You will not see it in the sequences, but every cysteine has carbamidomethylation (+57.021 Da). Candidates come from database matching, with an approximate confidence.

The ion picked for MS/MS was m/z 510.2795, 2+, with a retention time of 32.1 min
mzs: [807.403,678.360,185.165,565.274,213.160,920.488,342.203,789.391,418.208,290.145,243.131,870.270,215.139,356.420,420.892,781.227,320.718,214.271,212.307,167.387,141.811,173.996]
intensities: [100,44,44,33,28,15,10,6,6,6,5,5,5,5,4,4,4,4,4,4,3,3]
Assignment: VLELFQDR
Assignment confidence: 0.99
Precursor error: -0.3 ppm
Explained intensity: 85%
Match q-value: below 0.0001
Measured neutral mass: 1018.544 Da
Order not fixed by the main ion series: D7-R8
Assigned peaks: 290.145: y(2), 418.208: y(3), 565.274: y(4), 678.360: y(5), 807.403: y(6), 920.488: y(7), 213.160: b(2), 342.203: b(3), 789.391: y(6)-H2O, 185.165: a(2)

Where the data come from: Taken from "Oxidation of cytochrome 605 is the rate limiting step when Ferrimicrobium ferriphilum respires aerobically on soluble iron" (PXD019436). The sample derives from Ferrimicrobium acidiphilum DSM 19497. Conditions of this sample: strain: DSM 19497; material: cells. Cleavage enzyme: trypsin. Spectra were acquired by HCD fragmentation; the instrument was Orbitrap Fusion.